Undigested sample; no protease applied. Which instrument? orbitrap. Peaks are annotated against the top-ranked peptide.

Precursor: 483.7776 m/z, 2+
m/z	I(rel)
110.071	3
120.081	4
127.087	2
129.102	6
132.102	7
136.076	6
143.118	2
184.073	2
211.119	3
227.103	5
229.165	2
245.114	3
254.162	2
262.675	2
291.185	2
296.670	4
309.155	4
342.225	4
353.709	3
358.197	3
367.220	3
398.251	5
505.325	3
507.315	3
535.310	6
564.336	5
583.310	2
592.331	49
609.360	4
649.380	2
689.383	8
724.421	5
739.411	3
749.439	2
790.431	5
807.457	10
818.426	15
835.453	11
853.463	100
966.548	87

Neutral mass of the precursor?
965.541 Da, i.e. (m/z − 1.00728) × 2.

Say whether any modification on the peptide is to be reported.
No reportable modification.

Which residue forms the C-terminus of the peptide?
L/I (leucine or isoleucine).

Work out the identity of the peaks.
  132.10 y1
  358.20 y3
  583.31 y6
  739.41 y7
  609.36 b6
  353.71 b7(2+)
  835.45 b8
  211.12 b2-NH3
  367.22 b3-NH3
  535.31 b5-NH3
  592.33 b6-NH3
  296.67 b6-NH3(2+)
  689.38 b7-NH3
  818.43 b8-NH3
  807.46 a8
  966.55 precursor

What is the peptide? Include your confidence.
ARRPAGPEL, confident, 99%

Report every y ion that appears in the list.
y1, y3, y6 and y7.

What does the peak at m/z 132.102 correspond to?
The signal at m/z 132.102 is annotated y1: the last residue (L), charge 1+.

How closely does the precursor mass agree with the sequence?
By calculation the m/z is 483.7776, which means an error of 0.0 ppm.

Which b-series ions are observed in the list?
b6, b7 and b8.